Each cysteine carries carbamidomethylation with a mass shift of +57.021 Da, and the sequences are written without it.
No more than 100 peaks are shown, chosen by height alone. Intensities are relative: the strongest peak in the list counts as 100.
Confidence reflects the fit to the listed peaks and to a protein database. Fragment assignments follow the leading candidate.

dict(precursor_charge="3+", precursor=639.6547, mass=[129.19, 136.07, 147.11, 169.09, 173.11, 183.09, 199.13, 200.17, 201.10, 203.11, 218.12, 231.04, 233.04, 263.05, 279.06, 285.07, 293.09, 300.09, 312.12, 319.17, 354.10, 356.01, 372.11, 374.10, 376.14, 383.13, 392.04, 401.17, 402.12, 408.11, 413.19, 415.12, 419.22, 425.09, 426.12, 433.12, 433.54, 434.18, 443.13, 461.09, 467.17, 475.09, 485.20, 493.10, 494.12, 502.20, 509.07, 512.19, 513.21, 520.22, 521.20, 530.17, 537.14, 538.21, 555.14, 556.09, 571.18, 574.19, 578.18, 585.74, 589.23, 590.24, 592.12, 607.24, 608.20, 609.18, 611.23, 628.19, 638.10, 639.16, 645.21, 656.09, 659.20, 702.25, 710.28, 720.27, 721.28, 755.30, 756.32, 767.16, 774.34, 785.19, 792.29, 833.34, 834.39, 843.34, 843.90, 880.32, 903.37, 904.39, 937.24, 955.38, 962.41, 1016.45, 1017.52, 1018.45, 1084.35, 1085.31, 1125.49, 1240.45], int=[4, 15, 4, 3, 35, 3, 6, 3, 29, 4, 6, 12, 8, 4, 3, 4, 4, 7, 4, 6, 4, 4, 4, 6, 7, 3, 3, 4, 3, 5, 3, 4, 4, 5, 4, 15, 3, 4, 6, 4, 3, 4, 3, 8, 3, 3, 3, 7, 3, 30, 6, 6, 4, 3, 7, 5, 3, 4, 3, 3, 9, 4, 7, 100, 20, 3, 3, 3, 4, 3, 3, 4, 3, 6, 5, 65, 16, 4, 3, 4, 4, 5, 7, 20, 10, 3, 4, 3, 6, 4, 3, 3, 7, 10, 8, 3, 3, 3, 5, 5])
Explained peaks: 147.11 is y(1) +K, 218.12 is y(2) +A, 319.17 is y(3) +T, 376.14 is y(4) +G, 433.12 is y(5) +G, 520.22 is y(6) +S, 607.24 is y(7) +S, 720.27 is y(8) +I, 833.34 is y(9) +I, 962.41 is y(10) +E, 1125.49 is y(11) +Y, 1240.45 is y(12) +D, 300.09 is b(3) +SLV, 401.17 is b(4) +T, 530.17 is b(5) +E, 792.29 is b(7) +FD, 955.38 is b(8) +Y, 1084.35 is b(9) +E, 415.12 is y(5)-H2O, 589.23 is y(7)-H2O, 702.25 is y(8)-H2O, 383.13 is b(4)-H2O, 512.19 is b(5)-H2O, 173.11 is a(2), 136.07 is immonium Y, 513.21 is b(5)-H2O 13C, 521.20 is y(6) 13C, 608.20 is y(7) 13C, 721.28 is y(8) 13C, 834.39 is y(9) 13C
Putative IDs: {"SLVTEFDYEIISSGGTAK": "99%"}
PTMs: none | Elemental formula: C85H133N19O31 | Mass error: +0.4 ppm | Share of listed intensity explained: 58% | Bonds covered: 15 of 17 | Protein's organism: Trichodesmium erythraeum | Precursor neutral mass: 1915.942 Da

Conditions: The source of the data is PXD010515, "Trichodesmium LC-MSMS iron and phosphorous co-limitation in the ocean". Sample source (organism): Trichodesmium erythraeum IMS101. Conditions of this sample: strain: IMS101. The proteins underwent trypsin digestion. Measured on Orbitrap Fusion. Fragments were measured at unit resolution, so match them within 0.5 m/z.